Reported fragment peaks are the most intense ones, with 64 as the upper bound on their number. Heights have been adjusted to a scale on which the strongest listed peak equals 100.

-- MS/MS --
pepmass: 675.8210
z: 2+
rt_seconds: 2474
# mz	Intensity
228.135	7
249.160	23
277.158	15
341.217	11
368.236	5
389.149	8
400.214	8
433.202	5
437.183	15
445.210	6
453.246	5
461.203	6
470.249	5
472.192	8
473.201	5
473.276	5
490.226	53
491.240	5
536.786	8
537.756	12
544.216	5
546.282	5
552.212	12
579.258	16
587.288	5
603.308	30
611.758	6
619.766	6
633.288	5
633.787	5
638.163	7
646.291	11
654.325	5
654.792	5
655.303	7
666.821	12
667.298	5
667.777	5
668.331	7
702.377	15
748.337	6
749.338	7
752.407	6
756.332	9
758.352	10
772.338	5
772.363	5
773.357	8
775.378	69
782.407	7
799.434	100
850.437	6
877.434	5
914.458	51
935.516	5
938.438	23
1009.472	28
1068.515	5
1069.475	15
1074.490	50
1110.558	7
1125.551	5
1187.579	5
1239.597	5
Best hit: YLC(cam)DPVIGDNGK
Match confidence: 50%
Could also be: YIC(cam)DPVIGDNGK, 50%
Measured neutral mass: 1349.627 Da
Annotated peaks for the leading candidate: 249.16 a2 | 277.16 b2 | 389.15 int(LC(cam)D) | 400.21 y8++ | 433.20 y4 | 437.18 b3 | 473.20 y5-NH3 | 490.23 y5 | 537.76 y10++ | 552.21 b4 | 603.31 y6 | 666.82 prec-H2O++ | 667.30 prec-NH3++ | 702.38 y7 | 748.34 b6 | 782.41 y8-NH3 | 799.43 y8 | 914.46 y9 | 1074.49 y10 | 1187.58 y11

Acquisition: The biological material was derived from Adineta vaga. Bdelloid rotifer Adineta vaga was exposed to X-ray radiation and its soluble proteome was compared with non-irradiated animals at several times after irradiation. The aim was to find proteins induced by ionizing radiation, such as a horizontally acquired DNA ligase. The sample: material: whole animal soluble protein extract. Proteins were proteolysed with trypsin. Instrument used: timsTOF Pro.